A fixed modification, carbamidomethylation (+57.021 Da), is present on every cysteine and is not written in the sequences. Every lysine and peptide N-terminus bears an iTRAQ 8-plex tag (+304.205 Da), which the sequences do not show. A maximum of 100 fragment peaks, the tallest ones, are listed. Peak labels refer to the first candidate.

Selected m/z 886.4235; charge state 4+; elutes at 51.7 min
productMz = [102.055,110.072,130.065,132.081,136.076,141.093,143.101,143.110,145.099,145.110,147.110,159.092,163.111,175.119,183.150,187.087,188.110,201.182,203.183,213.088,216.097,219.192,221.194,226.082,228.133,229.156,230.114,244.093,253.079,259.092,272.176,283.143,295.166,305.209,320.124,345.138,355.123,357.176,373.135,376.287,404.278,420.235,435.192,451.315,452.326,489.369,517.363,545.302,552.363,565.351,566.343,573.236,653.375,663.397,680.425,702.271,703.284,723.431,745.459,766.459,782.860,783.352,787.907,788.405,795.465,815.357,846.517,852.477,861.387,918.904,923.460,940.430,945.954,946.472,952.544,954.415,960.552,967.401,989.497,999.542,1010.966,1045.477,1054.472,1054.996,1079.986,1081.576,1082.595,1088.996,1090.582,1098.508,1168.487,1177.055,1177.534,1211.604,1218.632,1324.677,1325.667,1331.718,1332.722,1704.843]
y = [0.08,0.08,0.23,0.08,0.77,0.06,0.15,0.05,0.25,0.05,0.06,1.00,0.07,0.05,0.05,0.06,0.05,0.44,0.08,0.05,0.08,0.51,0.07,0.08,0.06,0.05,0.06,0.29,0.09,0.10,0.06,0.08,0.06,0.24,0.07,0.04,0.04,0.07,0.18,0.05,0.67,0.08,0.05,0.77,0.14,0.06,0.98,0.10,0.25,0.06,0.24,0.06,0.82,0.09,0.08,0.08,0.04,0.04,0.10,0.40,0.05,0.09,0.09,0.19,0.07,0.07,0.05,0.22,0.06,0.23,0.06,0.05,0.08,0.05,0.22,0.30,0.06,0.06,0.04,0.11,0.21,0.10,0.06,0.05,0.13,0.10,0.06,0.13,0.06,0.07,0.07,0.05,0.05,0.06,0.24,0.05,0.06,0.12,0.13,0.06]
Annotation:
| m/z | ion |
|---|---|
| 451.315 | y1 |
| 552.363 | y2 |
| 680.425 | y3 |
| 795.465 | y4 |
| 852.477 | y5 |
| 999.542 | y6 |
| 1098.508 | b6 |
| 1211.604 | b7 |
| 861.387 | b11^2+ |
| 918.904 | b12^2+ |
| 954.415 | b13^2+ |
| 1010.966 | b14^2+ |
| 1054.472 | b15^2+ |
| 663.397 | y3-NH3 |
| 1045.477 | b15-H2O^2+ |
| 1088.996 | b16-H2O^2+ |
| 320.124 | FGD internal |
| 345.138 | DQT internal |
| 102.055 | imm. E |
| 110.072 | imm. H |
| 136.076 | imm. Y |
| 159.092 | imm. W |
Candidate: TQCEQFIEDHEDAISSWYFGDQTK
Conf.: firm, 99%
Matched intensity: 32% | Bond coverage: 13 of 23 | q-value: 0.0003 | Source protein: DUF3456 domain-containing protein (C7M84_015577, A0A423SQA2) | Organism: Penaeus vannamei | Order not fixed by the main ion series: T1-F6, E8-E11, S16-Y18
Probable second peptide in the scan: VLPMTNEEINEEWLSDK (3+, m/z 885.80): b2 517.363, y2 566.343, y3 653.375, b4 745.459, y4 766.459, y5 952.544, b6 960.552, y6 1081.576, b8 1218.632, y8 1324.677, b9 1331.718

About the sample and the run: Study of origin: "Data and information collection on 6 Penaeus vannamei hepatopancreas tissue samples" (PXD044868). The sample comes from Penaeus vannamei. The sample: material: hepatopancreas; treatment: white spot syndrome virus infection; time: 12 h post infection. Peptides were produced with trypsin as the protease. Acquired on Q Exactive HF.